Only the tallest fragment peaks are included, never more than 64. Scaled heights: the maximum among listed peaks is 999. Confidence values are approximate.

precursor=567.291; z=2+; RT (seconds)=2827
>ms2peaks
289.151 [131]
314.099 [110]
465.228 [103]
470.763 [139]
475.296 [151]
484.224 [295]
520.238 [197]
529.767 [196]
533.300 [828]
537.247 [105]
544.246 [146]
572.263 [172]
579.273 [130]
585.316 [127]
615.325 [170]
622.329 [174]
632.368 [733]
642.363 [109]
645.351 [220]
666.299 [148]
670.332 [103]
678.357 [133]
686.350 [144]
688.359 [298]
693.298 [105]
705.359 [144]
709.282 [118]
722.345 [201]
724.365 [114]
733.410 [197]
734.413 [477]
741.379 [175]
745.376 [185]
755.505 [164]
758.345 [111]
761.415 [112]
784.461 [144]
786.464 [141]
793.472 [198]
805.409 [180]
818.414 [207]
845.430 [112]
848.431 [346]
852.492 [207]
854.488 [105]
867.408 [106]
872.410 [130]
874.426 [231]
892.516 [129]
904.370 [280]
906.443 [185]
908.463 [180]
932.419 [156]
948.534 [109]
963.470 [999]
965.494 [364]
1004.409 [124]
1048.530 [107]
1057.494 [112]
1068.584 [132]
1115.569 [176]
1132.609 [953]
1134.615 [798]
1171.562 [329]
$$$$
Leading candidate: GLDDTVSIASR
Conf.: 0.99
Molecular formula: C46H80N14O19; Calculated monoisotopic mass: 1132.5724 Da; Matched intensity: 23%; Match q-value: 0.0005; Source protein: Msx2-interacting protein (SPEN, Q96T58); Location: 90-100; Order not shown by the fragments: G1-L2, S7-R11
Identified fragments:
ion	m/z
y5	533.300
y6 +V	632.368
y7 +T	733.410
y8 +D	848.431
y9 +D	963.470
y10-H2O^2	529.767

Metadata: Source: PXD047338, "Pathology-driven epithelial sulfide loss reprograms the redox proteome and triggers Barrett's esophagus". The sample material stems from Homo sapiens. Experimental condition: material: esophageal biopsy. Digested with trypsin. Mass spectrometer used: timsTOF Pro 2.